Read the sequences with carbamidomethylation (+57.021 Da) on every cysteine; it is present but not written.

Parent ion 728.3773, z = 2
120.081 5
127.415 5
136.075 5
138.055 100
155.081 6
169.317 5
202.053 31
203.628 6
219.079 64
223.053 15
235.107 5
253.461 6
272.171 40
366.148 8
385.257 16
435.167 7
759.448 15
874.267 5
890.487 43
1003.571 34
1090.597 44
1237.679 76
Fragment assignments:
- 1237.679: y10
- 219.079: b2
- 1090.597: y9
- 890.487: y7
- 272.171: y2
- 1003.571: y8
- 385.257: y3
- 759.448: y6
- 366.148: b3
- 435.167: b4-H2O
- 155.081: b2-CH4SO
- 235.107: internal FS
- 120.081: F immonium
Call: AM(ox)FSIMNFLLPR, very high
Modifications: oxidation on M2 | Monoisotopic mass: 1454.7414 Da | Bonds covered: 7 of 11 | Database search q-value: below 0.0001 | Source protein: Phosphoenolpyruvate carboxykinase (ATP) (pckA, A0A060HP76) | Residues: 195-206 | Taxon: Nitrososphaera viennensis | Measured neutral mass: 1454.740 Da

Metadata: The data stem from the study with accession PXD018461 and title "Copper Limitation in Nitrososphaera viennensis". Species of origin: Nitrososphaera viennensis EN76. Enzymatic digestion was performed using trypsin. Instrument | Q Exactive Plus. The peak lists were processed by MaxQuant, which moves fragments of known charge to their 1+ m/z.